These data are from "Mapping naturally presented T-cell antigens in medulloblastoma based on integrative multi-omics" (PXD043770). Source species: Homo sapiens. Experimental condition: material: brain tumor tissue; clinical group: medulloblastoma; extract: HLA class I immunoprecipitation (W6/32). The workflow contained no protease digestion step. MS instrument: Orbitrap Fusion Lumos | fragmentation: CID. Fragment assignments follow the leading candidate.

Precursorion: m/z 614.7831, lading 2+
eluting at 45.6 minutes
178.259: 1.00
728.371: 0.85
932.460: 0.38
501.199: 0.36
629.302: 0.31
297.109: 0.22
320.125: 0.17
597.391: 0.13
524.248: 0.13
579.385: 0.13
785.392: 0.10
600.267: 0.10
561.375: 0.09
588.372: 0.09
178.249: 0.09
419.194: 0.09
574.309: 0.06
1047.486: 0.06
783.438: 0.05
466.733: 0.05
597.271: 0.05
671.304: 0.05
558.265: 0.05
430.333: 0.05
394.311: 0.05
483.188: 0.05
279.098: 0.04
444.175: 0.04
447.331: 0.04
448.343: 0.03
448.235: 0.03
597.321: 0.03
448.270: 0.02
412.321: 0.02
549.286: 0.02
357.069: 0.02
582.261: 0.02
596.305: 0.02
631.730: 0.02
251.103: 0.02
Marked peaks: 279.098: y2-H2O | 297.109: y2 | 320.125: int. GFD | 419.194: int. VGFD | 444.175: y3 | 466.733: b9++ | 483.188: y4-H2O | 501.199: y4 | 524.248: b10++ | 558.265: b5 | 582.261: y5-H2O | 600.267: y5 | 629.302: b6 | 671.304: y6 | 728.371: b7 | 785.392: b8 | 932.460: b9 | 1047.486: b10
Rank 1: RQDSAAVGFDY [very strong, 99%]
Mods: none
Formula: C53H77N15O19
Calculated mass: 1227.5520 Da
Protein match: Src substrate cortactin (CTTN, Q14247)
Position in protein: 279-289
Residues the ladder does not order: R1-A5